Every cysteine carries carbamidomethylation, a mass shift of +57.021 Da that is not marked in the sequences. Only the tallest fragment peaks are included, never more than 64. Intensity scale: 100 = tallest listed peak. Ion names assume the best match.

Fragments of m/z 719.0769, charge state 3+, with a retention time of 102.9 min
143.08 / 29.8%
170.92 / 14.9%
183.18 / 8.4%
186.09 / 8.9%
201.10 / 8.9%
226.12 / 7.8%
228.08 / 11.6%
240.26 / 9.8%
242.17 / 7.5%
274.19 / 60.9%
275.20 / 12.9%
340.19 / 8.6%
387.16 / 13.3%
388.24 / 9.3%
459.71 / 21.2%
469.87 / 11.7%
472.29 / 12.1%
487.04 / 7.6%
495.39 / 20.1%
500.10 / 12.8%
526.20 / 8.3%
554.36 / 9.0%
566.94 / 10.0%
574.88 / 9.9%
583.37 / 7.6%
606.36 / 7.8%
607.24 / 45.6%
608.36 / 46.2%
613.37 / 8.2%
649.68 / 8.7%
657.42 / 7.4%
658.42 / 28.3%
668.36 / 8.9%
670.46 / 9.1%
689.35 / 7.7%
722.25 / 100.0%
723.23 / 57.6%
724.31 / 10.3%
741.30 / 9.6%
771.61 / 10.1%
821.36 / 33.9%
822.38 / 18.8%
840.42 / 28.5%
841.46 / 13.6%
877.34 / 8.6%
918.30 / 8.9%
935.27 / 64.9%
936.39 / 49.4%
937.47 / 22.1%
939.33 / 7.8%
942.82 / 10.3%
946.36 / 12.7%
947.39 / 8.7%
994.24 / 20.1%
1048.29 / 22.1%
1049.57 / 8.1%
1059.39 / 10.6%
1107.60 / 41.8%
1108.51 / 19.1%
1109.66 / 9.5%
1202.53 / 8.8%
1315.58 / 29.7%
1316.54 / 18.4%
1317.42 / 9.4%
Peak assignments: {"a(2)": 143.08, "b(2)": 170.92, "y(2)": 274.19, "b(4)": 387.16, "b(5)": 500.10, "b(11)^2": 554.36, "y(5)": 607.24, "b(6)": 613.37, "y(12)^2": 658.42, "b(13)^2": 668.36, "y(6)": 722.25, "y(6) isotope": 723.23, "b(7)": 741.30, "y(7)": 821.36, "b(8)": 840.42, "b(8) isotope": 841.46, "y(8)-NH3": 918.30, "y(8)": 935.27, "y(8) isotope": 936.39, "y(17)^2": 942.82, "y(19)^2": 1049.57, "b(11)": 1107.60, "b(11) isotope": 1108.51, "y(12)": 1315.58, "y(12) isotope": 1316.54}
Likeliest peptide: GITDIIKVPGIINVDFADVR (0.99)
Mods: none
Mass error: +1.9 ppm
Cleavages seen: 14 of 19
From protein: Cell division protein FtsZ (ftsZ, D6GRV7)
Residues: 197-216
Species: Filifactor alocis
Measured neutral mass: 2154.209 Da

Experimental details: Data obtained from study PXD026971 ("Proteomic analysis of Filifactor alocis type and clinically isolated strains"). Sample organism: Filifactor alocis. Recorded for this sample: material: cells; medium: fastidious anaerobe agar; time: 3 days; extract: tryptic digest (PreOmics iST). Digestion of the proteins employed trypsin. Fragmentation by HCD; spectra measured on Orbitrap Fusion. Expect fragment mass errors of up to 0.5 m/z.